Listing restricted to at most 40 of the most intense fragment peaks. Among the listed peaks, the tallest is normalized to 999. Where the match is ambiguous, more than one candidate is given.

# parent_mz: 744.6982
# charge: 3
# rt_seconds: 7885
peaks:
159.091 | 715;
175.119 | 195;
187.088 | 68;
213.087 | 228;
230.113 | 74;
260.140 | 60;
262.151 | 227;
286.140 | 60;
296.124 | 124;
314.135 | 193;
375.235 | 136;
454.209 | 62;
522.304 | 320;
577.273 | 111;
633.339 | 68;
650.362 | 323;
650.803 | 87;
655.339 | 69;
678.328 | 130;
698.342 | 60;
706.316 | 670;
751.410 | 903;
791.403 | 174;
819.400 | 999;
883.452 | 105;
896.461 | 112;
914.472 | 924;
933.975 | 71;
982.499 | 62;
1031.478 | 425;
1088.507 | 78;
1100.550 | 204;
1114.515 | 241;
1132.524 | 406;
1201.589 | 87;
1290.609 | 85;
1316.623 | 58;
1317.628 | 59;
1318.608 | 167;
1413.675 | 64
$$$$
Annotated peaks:
819.400	b6
914.472	y7
751.410	y6
159.091	Imm-W
706.316	b5
1031.478	b8
1132.524	b9
650.362	y5
522.304	y4
1114.515	b9-H2O
213.087	int PD
262.151	y2
1100.550	y8
175.119	y1
314.135	int PDT
791.403	a6
1318.608	b10
375.235	y3
296.124	int PDT-H2O
896.461	y7-H2O
577.273	b4
1201.589	y9
650.803	b10-H2O++
1290.609	a10
230.113	int TQ
633.339	y5-NH3
1413.675	y11
698.342	y11-H2O++
1317.628	y10 M+1
1316.623	y10
Potential peptides:
* (+57.02)-SRFEELPDTWYTQFISR, low
* SRFE(+57.02)ELPDTWYTQFISR, very low
Measured neutral mass: 2231.073 Da

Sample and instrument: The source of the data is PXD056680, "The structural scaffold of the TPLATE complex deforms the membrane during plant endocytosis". Sampled organism(s): Arabidopsis thaliana. Protein digestion was performed with trypsin.